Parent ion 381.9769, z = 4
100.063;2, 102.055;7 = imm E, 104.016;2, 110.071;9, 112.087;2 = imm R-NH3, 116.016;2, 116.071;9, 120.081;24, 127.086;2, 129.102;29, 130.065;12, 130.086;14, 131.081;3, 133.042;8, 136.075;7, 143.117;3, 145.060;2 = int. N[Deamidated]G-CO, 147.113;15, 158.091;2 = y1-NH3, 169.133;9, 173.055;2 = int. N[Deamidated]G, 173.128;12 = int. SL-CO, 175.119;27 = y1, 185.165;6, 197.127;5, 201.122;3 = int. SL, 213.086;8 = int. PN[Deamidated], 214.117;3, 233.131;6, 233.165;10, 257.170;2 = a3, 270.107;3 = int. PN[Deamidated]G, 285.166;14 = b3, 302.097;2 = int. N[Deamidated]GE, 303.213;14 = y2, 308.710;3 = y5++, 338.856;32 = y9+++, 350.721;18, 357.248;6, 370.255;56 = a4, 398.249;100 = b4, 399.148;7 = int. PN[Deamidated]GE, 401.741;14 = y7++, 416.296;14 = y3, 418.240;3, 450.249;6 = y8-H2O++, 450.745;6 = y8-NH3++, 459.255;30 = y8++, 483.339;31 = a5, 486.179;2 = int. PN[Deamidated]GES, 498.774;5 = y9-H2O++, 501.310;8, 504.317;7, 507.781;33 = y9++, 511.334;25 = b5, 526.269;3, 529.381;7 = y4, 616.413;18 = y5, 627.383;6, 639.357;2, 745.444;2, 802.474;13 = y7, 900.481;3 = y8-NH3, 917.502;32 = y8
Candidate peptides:
- RGALIPN[Deamidated]GESLLKR - 0.99
Modifications: deamidation on N7
Molecular formula: C66H117N21O20
Precursor mass error: +0.1 ppm
Intensity explained: 70%
Bonds covered: 10 of 13
Protein match: Postacrosomal sheath WW domain-binding protein (WBP2NL, Q6ICG8)
Location: 12-25
Protein's organism: Homo sapiens
Order taken from the database: R1-A3, G8-E9

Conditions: Biological source: Homo sapiens. Proteins were proteolysed with trypsin. Peptide fragmentation: HCD.